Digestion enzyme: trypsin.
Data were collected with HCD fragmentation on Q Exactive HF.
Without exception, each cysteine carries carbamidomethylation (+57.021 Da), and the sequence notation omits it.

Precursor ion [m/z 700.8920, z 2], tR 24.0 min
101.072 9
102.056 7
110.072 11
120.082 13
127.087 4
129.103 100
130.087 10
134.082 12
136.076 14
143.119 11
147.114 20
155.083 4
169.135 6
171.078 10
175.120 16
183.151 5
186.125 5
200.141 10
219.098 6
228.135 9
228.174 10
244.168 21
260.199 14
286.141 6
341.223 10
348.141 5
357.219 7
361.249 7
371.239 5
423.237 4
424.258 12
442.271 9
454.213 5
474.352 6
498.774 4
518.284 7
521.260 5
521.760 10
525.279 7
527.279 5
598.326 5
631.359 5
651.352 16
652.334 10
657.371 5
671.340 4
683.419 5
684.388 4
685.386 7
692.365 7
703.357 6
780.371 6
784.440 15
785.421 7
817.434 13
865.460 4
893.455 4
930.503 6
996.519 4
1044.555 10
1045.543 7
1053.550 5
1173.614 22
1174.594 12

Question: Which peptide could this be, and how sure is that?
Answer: VKENIDALEELK
Confidence: confident

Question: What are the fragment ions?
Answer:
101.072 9 unassigned
102.056 7 imm. E
110.072 11 unassigned
120.082 13 unassigned
127.087 4 unassigned
129.103 100 y1-H2O
130.087 10 y1-NH3
134.082 12 unassigned
136.076 14 unassigned
143.119 11 unassigned
147.114 20 y1
155.083 4 unassigned
169.135 6 unassigned
171.078 10 unassigned
175.120 16 unassigned
183.151 5 unassigned
186.125 5 unassigned
200.141 10 unassigned
219.098 6 unassigned
228.135 9 unassigned
228.174 10 b2
244.168 21 unassigned
260.199 14 y2
286.141 6 unassigned
341.223 10 unassigned
348.141 5 unassigned
357.219 7 b3
361.249 7 unassigned
371.239 5 unassigned
423.237 4 unassigned
424.258 12 unassigned
442.271 9 unassigned
454.213 5 unassigned
474.352 6 unassigned
498.774 4 unassigned
518.284 7 y4
521.260 5 unassigned
521.760 10 unassigned
525.279 7 unassigned
527.279 5 unassigned
598.326 5 unassigned
631.359 5 y5
651.352 16 y11++
652.334 10 unassigned
657.371 5 unassigned
671.340 4 unassigned
683.419 5 unassigned
684.388 4 y6-H2O
685.386 7 y6-NH3
692.365 7 p-NH3++
703.357 6 unassigned
780.371 6 unassigned
784.440 15 unassigned
785.421 7 unassigned
817.434 13 y7
865.460 4 unassigned
893.455 4 unassigned
930.503 6 y8
996.519 4 unassigned
1044.555 10 y9
1045.543 7 unassigned
1053.550 5 unassigned
1173.614 22 y10
1174.594 12 unassigned

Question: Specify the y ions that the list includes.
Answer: y1, y2, y4, y5, y7, y8, y9, y10 and y11.

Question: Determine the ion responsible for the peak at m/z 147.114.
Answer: m/z: 147.114 | Ion: y1 | Description: the last residue (K), charge 1+

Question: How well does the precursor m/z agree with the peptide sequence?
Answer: The calculated value is m/z 700.8852, and the resulting error is +9.7 ppm.

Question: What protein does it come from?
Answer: 4-hydroxyphenylpyruvate dioxygenase (HPD, P32754), residues 310 to 321.